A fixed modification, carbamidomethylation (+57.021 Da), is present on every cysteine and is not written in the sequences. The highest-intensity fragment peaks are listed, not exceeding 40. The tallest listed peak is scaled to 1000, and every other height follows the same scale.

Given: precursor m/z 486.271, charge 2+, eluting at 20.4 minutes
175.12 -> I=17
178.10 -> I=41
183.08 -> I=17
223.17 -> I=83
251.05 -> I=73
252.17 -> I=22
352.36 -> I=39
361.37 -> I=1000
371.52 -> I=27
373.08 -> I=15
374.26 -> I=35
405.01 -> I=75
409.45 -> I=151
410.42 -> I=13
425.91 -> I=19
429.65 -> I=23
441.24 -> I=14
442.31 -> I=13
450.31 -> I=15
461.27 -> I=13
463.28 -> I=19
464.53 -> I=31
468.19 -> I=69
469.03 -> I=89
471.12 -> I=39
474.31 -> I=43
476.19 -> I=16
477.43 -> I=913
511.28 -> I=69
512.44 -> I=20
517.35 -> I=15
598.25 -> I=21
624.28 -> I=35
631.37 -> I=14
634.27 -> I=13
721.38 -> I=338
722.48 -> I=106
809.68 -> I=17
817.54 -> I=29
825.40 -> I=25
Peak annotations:
374.26,y3 +NIK
511.28,y4 +H
624.28,y5 +L
721.38,y6 +P
361.37,y6 2+
251.05,b2 +YS
598.25,b5 +PLH
825.40,b7 +NI
223.17,a2
477.43,prec-H2O 2+
512.44,y4 M+1
722.48,y6 M+1
Peptide call: YSPLHNIK 99%
Chemical formula: C45H70N12O12
Source protein: Prolyl endopeptidase (Tb10.6k15.2520, Q38AG2)
Position in protein: 609-616
Taxon: Trypanosoma brucei
Measured neutral mass: 970.527 Da

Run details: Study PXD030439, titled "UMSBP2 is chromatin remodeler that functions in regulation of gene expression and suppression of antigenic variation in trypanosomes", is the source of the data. This one is from Trypanosoma brucei. The study examines whether the Trypanosoma brucei zinc-finger protein UMSBP2 acts as a chromatin remodeler. Proteins binding UMSBP2 were captured from cell lysate on an affinity column carrying UMSBP2, eluted with high salt, separated by SDS-PAGE, and gel bands were identified by LC-MS/MS. The enzyme used for digestion was trypsin. How were the spectra acquired? On LTQ Orbitrap, using CID. Fragment tolerance: 0.5 m/z.